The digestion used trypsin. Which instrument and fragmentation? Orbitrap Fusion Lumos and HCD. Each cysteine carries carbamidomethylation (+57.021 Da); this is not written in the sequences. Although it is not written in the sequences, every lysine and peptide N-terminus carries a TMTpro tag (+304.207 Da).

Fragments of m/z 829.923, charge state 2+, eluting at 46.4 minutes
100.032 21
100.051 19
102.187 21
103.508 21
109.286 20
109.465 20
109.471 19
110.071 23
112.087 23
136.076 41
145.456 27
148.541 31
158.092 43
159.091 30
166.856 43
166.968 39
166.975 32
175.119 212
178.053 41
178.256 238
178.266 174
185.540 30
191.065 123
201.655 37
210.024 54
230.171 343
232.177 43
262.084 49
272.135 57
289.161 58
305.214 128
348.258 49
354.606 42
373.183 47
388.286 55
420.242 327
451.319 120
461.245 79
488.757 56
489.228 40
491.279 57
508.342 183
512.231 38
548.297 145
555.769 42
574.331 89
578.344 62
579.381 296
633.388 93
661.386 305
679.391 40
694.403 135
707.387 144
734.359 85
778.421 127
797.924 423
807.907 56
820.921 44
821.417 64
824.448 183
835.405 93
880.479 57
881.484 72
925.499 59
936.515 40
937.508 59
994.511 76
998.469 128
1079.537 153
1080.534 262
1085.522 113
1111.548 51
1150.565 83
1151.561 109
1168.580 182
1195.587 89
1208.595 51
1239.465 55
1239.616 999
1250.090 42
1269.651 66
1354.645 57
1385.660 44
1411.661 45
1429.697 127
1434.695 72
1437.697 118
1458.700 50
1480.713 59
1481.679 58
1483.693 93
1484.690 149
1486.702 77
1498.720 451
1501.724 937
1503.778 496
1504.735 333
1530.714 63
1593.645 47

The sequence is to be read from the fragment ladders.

Converting the precursor at m/z 829.923 (2+) to neutral mass gives 1657.831 Da.

y series | from C-terminus | start H2O + H+ (19.018):
y1 175.119: +156.101 = R
y2 289.161: +114.042 = N
y4 461.245: +172.084 = a mass that would fit A + T
y5 574.331: +113.086 = L/I
y6 734.359: +160.028 = C(+57.02)
y7 835.405: +101.046 = T
y8 998.469: +163.064 = Y
y9 1111.548: +113.079 = L/I
y10 1168.580: +57.032 = G
y11 1239.616: +71.036 = A
Whole peptide (MH+) minus the last y ion: 419.22 = D with the terminal +304.21

b ladder, read from the N-terminal end, beginning with a proton (1.007):
b1 420.242: +419.235 = D with the terminal +304.21
b2 491.279: +71.037 = A
b3 548.297: +57.018 = G
b4 661.386: +113.089 = L/I
b5 824.448: +163.062 = Y
b6 925.499: +101.051 = T
b7 1085.522: +160.023 = C(+57.02)
b9 1269.651: +184.129 = a mass that would fit A + L/I
End of the b ladder to MH+ - H2O: 371.18 = a stretch that the mass alone does not identify

The complement of y 461.245 lies 71.05 from b 1269.651: A
The complement of y 289.161 lies 101.03 from b 1269.651: T

The matched sequence, DAGIYTCIATNR, has a theoretical mass of 1657.842 Da. The steps do not tell L from I, so the letters chosen there are not shown by the ladders.

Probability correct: 0.90
Annotated peaks: 1239.62 (y11), 420.24 (b1), 661.39 (b4), 175.12 (y1), 824.45 (b5), 1168.58 (y10), 548.30 (b3), 998.47 (y8), 305.21 (intact tag), 1085.52 (b7), 1151.56 (y10-NH3), 633.39 (a4), 835.41 (y7), 574.33 (y5), 734.36 (y6), 1150.57 (y10-H2O), 461.25 (y4), 1269.65 (b9), 821.42 (precursor-NH3++), 925.50 (b6), 289.16 (y2), 272.14 (y2-NH3), 491.28 (b2), 1111.55 (y9), 373.18 (y3-NH3), 820.92 (precursor-H2O++), 158.09 (y1-NH3), 136.08 (imm(Y)), 112.09 (imm(R-NH3))